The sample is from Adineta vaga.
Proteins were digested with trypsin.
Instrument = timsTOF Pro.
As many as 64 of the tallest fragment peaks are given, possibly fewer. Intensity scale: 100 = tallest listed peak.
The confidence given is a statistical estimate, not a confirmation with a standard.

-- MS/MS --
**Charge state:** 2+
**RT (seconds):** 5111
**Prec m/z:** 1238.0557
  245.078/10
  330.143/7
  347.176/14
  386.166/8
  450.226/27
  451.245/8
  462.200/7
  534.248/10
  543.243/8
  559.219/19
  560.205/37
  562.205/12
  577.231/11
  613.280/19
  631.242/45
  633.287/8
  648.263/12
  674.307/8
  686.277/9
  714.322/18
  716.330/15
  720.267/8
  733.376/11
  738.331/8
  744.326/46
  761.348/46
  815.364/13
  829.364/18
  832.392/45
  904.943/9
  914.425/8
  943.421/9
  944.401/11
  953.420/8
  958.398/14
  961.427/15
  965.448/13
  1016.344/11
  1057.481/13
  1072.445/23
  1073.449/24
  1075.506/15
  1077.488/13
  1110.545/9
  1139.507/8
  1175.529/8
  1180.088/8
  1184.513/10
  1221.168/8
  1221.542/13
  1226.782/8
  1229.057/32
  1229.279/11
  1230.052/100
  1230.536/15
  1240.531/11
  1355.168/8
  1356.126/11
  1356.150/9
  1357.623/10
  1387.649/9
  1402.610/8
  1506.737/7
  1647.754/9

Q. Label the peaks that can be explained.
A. 450.226 is y_4, 613.280 is y_5 +Y, 714.322 is y_6 +T, 829.364 is y_7 +D, 958.398 is y_8 +E, 1072.445 is y_9 +N, 914.425 is y_16^2, 347.176 is b_3 +QAF, 462.200 is b_4 +D, 577.231 is b_5 +D, 648.263 is b_6 +A, 761.348 is b_7 +I, 832.392 is b_8 +A, 961.427 is b_9 +E, 1077.488 is b_19^2, 330.143 is b_3-NH3, 559.219 is b_5-H2O, 560.205 is b_5-NH3, 631.242 is b_6-NH3, 744.326 is b_7-NH3, 815.364 is b_8-NH3, 943.421 is b_9-H2O, 944.401 is b_9-NH3, 1057.481 is b_10-NH3, 1229.057 is precursor-H2O^2, 245.078 is int. ED, 1073.449 is y_9 isotope

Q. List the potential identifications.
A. QAFDDAIAELDTLNEDTYKDST - 99%

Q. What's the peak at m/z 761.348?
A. The peak at m/z 761.348 comes from b_7, that is, the first 7 residues (QAFDDAI), charge 1+.

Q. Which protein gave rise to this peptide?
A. 14-3-3 protein epsilon (EDS130_LOCUS19918, A0A815H153, Adineta ricciae), residues 198 to 219 (not unique: other genes encoding it, 1).

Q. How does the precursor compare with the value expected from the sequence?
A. The m/z calculates to 1238.0559, so the error is -0.2 ppm.

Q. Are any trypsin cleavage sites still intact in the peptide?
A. 1 left uncut: after K19.